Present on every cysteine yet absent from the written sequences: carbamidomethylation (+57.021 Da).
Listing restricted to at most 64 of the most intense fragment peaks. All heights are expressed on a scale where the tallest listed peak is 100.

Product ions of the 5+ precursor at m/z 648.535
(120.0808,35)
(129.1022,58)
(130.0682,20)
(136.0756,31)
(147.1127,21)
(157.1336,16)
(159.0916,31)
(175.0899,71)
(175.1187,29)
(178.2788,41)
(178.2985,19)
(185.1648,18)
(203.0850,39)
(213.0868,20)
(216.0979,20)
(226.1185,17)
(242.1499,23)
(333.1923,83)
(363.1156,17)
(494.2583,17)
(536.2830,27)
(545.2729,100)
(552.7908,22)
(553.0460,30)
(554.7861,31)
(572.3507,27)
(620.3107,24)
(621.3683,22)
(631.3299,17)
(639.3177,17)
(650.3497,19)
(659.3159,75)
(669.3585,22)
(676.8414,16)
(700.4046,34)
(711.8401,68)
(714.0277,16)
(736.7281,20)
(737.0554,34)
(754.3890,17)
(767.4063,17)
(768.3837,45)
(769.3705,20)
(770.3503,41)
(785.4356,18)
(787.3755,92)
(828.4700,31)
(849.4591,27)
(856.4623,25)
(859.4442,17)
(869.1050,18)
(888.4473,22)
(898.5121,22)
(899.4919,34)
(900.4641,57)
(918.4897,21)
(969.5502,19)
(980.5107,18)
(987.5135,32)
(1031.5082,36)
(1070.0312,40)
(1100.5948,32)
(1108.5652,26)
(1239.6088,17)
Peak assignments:
y4	545.27
y6	787.38
y2	333.19
y5	659.32
a2	175.09
y1-H2O	129.10
y7	900.46
y6-NH3	770.35
y17++	1070.03
b2	203.09
y8	1031.51
b11	1100.59
b10	987.51
Imm-W	159.09
internal-LQ	242.15
b9	888.45
y1	147.11
b17++	918.49
y6-H2O	769.37
b20+++	736.73
internal-PD	213.09
y3-NH3++	216.10
b18+++	650.35
b15++	785.44
b3	363.12
b10++	494.26
Interpretation: MACGLGGKLVLPMIKEHIMQMLQNPDWK
Chance of being right: 0.99
Modified residues: only the fixed ones | Elemental formula: C143H236N38O37S5 | Explained intensity: 51% | Cleavages seen: 15 of 27 | Protein's organism: Mus musculus

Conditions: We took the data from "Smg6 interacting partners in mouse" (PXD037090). Species sampled: Mus musculus. The sample: material: chromatoid body from testis; genotype: control (Smg6 floxed, Ngn3-Cre negative); extract: DDX4 immunoprecipitation (chromatoid body isolation). The protein sample was treated with trypsin for digestion. Spectra were acquired by HCD fragmentation; the instrument was LTQ Orbitrap Elite.